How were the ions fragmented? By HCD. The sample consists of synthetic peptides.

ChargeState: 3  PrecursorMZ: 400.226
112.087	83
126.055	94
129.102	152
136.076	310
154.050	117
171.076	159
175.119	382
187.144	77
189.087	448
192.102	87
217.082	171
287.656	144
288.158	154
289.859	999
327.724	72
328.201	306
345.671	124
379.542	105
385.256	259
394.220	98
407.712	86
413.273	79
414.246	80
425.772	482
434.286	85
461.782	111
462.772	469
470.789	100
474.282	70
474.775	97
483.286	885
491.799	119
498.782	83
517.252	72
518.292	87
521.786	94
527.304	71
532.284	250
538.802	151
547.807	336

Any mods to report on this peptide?
No modifications to list.

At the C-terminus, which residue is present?
R, arginine.

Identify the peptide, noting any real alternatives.
SEDGRLRPLR (very high)

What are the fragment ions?
imm R-17 112.087, y1 175.119, a2 189.087, b2 217.082, y7^3 289.859, y5^2 327.724, y8^3 328.201, y3 385.256, precursor-18^3 394.220, b7^2 407.712, y7-17^2 425.772, y7^2 434.286, y8-17^2 483.286, y8^2 491.799, y9-17^2 547.807